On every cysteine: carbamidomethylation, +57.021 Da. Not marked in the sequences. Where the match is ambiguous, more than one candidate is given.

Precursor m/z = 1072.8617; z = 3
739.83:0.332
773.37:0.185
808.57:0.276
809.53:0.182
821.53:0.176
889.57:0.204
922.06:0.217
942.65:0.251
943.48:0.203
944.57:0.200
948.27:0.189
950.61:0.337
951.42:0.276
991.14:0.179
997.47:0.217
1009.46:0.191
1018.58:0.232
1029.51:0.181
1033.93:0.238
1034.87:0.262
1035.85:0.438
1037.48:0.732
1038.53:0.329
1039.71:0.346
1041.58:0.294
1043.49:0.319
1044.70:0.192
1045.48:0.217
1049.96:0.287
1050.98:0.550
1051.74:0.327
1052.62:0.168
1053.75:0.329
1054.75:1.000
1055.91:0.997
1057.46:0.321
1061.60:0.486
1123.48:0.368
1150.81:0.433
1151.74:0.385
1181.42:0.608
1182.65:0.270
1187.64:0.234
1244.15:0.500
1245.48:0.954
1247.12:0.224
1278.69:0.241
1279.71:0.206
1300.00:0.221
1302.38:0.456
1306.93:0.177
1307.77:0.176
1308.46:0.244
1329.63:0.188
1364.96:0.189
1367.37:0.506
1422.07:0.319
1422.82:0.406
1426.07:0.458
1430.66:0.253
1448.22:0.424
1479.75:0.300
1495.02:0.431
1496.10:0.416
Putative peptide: VQEQELKYEFEQ[+0.9840]GLSEKLSEQELEFR (confidence 0.50); alternatively VQEQELKYEFEQGLSEKLSEQ[+0.9840]ELEFR (confidence 0.10); alternatively VQEQELKYEFEQGLSEKLSEQELEFR picked at isotope +1 (confidence 0.05)
Neutral mass: 3215.563 Da
Labelled peaks for the first candidate: 821.53 is y6; 950.61 is y7; 997.47 is y24(3+); 1018.58 is b8; 1035.85 is y17(2+); 1037.48 is y8; 1038.53 is y8+i; 1150.81 is y9; 1151.74 is y9+i; 1278.69 is y10; 1279.71 is y10+i; 1302.38 is y21(2+); 1448.22 is b24(2+); 1495.02 is y12; 1496.10 is y12+i

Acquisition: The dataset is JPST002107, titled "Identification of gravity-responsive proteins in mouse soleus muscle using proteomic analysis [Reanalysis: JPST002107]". The sample was obtained from Mus musculus. Enzyme used for proteolysis: trypsin. MS/MS on LTQ Orbitrap Elite, fragmentation by CID. Fragment masses are of low resolution, good to about 0.5 m/z.